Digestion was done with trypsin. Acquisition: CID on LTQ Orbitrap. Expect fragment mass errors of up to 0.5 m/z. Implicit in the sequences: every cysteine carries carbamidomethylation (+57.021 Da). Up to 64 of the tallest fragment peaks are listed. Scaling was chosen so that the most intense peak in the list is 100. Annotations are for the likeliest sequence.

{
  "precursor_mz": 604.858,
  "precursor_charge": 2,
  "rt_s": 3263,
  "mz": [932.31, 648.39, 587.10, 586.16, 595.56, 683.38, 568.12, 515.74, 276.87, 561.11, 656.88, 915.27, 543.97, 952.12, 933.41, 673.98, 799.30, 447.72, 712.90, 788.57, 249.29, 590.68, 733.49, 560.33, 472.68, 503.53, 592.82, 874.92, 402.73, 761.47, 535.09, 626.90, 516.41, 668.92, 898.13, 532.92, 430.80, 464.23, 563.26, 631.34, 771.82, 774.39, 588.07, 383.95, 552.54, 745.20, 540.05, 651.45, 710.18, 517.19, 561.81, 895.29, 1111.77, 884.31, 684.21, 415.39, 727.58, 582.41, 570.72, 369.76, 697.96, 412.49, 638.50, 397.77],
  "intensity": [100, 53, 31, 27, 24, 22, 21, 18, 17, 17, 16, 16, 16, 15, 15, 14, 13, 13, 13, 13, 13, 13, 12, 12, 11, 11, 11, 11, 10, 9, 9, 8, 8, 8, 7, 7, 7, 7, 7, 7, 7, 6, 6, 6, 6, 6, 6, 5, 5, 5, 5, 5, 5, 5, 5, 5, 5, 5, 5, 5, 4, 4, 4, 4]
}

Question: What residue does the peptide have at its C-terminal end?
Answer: Lysine (K).

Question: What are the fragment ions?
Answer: 464.23 is y4, 535.09 is y5, 648.39 is y6, 761.47 is y7, 932.31 is y9, 276.87 is b2, 561.11 is b5, 673.98 is b6, 745.20 is b7, 915.27 is b9, 543.97 is b5-NH3, 799.30 is b8-NH3, 898.13 is b9-NH3, 595.56 is precursor-H2O^2, 933.41 is y9 M+1

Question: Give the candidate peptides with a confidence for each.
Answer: YLGNIIAAVFK [0.99]

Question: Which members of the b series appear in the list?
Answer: b2, b5, b6, b7 and b9.

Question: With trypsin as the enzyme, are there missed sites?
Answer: The peptide contains none.

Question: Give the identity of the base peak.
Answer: Peak at m/z 932.31, assigned y9: the last 9 residues (GNIIAAVFK), charge 1+.